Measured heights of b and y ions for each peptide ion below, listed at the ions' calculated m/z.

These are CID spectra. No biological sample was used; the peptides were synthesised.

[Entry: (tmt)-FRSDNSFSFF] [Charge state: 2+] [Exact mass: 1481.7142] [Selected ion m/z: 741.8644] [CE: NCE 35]
m/z	RelativeIntensity	annotation
313.155	19	y(2)
377.239	6	b(1)
400.187	5	y(3)
425.224	11	b(5)(2+)
468.740	16	b(6)(2+)
533.340	15	b(2)
542.275	35	b(7)(2+)
547.255	7	y(4)
553.749	2	y(9)(2+)
585.791	100	b(8)(2+)
620.372	5	b(3)
634.287	2	y(5)
659.325	97	b(9)(2+)
735.399	37	b(4)
849.442	8	b(5)
936.474	7	b(6)
950.389	1	y(8)
1083.542	28	b(7)
1106.490	6	y(9)
1170.574	33	b(8)
1317.642	7	b(9)

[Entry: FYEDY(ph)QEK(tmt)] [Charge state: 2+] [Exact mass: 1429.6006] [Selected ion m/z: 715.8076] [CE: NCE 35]
m/z	RelativeIntensity	annotation
311.139	33	b(2)
376.276	100	y(1)
440.182	21	b(3)
496.220	3	y(5)(2+)
505.318	74	y(2)
555.209	25	b(4)
560.742	40	y(6)(2+)
633.377	69	y(3)
642.273	37	y(7)(2+)
798.238	22	b(5)
876.407	52	y(4)
926.297	17	b(6)
991.434	98	y(5)
1055.339	35	b(7)
1120.476	10	y(6)

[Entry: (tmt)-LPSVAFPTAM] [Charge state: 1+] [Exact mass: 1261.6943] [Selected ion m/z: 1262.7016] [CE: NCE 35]
m/z	RelativeIntensity	annotation
419.196	4	y(4)
527.339	8	b(3)
566.264	3	y(5)
626.407	24	b(4)
697.445	56	b(5)
844.513	100	b(6)
920.455	22	y(9)
941.566	2	b(7)
1042.613	11	b(8)
1113.651	28	b(9)

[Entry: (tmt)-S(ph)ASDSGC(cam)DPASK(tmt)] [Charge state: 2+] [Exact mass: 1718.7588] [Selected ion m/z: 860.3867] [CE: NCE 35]
m/z	RelativeIntensity	annotation
376.276	4	y(1)
397.169	3	b(1)
463.308	5	y(2)
626.787	1	y(10)(2+)
631.398	100	y(4)
670.265	12	b(4)
746.425	5	y(5)
757.297	3	b(5)
814.318	5	b(6)
906.455	2	y(6)
963.477	4	y(7)
974.349	2	b(7)
1050.509	24	y(8)
1089.376	44	b(8)
1165.536	3	y(9)
1252.568	2	y(10)
1257.466	1	b(10)
1323.605	5	y(11)

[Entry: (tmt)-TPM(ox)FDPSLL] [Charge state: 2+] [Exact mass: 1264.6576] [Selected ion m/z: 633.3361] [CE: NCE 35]
m/z	RelativeIntensity	annotation
245.186	5	y(2)
331.218	20	b(1)
429.271	65	y(4)
544.298	20	y(5)
575.306	20	b(3)
691.366	5	y(6)
722.374	15	b(4)
837.401	100	b(5)
838.401	30	y(7)
935.454	20	y(8)
1021.486	20	b(7)
1134.570	5	b(8)

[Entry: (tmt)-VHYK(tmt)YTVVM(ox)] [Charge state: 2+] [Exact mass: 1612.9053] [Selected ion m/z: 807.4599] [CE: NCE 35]
m/z	RelativeIntensity	annotation
265.122	1	y(2)
329.239	6	b(1)
466.298	5	b(2)
493.813	6	b(4)(2+)
575.345	9	b(5)(2+)
625.869	24	b(6)(2+)
629.361	4	b(3)
643.344	4	y(8)(2+)
675.403	86	b(7)(2+)
724.937	100	b(8)(2+)
985.559	4	y(6)
986.619	3	b(4)
1148.622	4	y(7)
1149.682	3	b(5)
1250.730	1	b(6)
1285.681	8	y(8)
1349.798	3	b(7)
1448.867	1	b(8)